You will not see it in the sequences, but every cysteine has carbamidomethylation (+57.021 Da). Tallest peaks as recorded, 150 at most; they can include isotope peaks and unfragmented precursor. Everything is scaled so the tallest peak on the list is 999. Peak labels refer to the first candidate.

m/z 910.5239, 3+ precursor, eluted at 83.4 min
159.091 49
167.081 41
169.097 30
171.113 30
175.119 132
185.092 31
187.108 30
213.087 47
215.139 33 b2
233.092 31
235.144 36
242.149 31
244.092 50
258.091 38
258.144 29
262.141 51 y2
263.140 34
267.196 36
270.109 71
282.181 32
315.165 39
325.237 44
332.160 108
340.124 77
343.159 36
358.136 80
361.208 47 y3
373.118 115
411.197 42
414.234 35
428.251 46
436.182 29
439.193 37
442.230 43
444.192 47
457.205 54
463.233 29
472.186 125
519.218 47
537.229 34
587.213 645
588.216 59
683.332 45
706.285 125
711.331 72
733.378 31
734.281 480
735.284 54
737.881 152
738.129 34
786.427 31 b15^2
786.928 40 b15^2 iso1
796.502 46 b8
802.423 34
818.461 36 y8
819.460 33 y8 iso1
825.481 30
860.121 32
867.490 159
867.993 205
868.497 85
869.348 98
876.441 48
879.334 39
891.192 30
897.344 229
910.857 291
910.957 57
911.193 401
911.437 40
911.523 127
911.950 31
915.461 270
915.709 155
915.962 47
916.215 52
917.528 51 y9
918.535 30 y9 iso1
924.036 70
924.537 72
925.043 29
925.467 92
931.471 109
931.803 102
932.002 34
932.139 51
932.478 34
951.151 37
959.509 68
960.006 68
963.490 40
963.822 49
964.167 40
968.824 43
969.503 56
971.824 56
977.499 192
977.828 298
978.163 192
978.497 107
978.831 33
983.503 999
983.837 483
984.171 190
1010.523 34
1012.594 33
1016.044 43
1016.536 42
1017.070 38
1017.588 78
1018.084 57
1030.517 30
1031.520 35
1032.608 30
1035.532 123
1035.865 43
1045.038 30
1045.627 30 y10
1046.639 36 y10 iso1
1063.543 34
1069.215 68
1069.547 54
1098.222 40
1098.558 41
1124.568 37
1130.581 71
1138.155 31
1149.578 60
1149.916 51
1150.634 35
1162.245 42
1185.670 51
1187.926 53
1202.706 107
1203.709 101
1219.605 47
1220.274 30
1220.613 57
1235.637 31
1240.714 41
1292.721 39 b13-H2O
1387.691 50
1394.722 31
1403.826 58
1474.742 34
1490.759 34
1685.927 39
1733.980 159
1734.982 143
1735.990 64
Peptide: TLLARAVASQLDANFLKVVSSAIVDK [highly likely, 90%]
Mods: none; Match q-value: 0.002; Precursor neutral mass: 2728.550 Da; Residues whose order the peaks leave open: T1-L2, L3-A8, S9-F15, V19-I23, D25-K26
Probable co-eluting peptide: ENNVQISVLPYASIGIEISKIVSTR, 3+, precursor 910.84. Ions: y1 175.119, b2 244.092, b3 358.136, b4 457.205, y9 1032.608, y11 1202.706, y16 1733.980

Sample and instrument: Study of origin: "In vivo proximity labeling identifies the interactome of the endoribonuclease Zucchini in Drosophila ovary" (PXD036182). The sample comes from Drosophila melanogaster. The sample: material: ovary; genotype: transgenic Zucchini-TurboID; treatment: bait: Zucchini-TurboID; extract: streptavidin-enriched biotinylated peptides. The sample was digested using trypsin. Spectra were acquired by HCD fragmentation; the instrument was Orbitrap Eclipse.